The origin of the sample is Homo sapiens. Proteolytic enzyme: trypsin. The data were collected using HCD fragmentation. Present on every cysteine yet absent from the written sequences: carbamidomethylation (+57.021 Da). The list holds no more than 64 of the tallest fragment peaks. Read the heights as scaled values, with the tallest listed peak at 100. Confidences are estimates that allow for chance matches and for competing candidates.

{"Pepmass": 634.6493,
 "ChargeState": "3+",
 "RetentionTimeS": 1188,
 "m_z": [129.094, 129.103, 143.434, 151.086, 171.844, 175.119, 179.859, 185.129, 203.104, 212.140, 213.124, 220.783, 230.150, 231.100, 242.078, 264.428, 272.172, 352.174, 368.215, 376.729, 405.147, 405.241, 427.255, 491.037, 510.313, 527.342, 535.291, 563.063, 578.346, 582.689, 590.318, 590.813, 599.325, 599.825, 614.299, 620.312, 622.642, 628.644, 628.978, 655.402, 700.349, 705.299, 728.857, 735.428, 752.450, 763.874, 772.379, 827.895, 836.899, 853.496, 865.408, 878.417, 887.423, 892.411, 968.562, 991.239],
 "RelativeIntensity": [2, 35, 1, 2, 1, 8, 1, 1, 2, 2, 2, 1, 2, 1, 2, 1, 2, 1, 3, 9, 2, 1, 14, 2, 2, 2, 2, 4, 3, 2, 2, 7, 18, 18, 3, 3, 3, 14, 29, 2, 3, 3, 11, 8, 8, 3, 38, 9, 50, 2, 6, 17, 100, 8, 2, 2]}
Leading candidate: KTESGSDQSETPGAPVRR
Reliability: 0.99
Could also be: nothing close
Modifications: none | Chemical formula: C76H128N26O31 | Theoretical neutral mass: 1900.9239 Da | Mass error: +1.1 ppm | Backbone bonds with an ion: 12 of 17 | Protein's organism: Homo sapiens | Neutral mass: 1900.926 Da | Order not fixed by the main ion series: S6-D7, S9-E10, G13-A14, P15-R17
Fragment annotation: 887.423 y17 2+; 836.899 y16 2+; 772.379 y15 2+; 628.978 prec-NH3 3+; 599.825 y11 2+ M+1; 599.325 y11 2+; 878.417 y17-H2O 2+; 427.255 y8 2+; 628.644 prec-H2O 3+; 728.857 y14 2+; 376.729 y7 2+; 827.895 y16-H2O 2+; 735.428 y7-NH3; 752.450 y7; 175.119 y1; 590.813 y11-NH3 2+; 700.349 y13 2+; 368.215 y7-NH3 2+; 705.299 b7; 590.318 y11-H2O 2+; 230.150 b2; 853.496 y8; 510.313 y4-NH3; 212.140 b2-H2O; 203.104 TE-CO internal; 655.402 y6; 527.342 y4; 213.124 b2-NH3; 535.291 y10 2+; 231.100 TE internal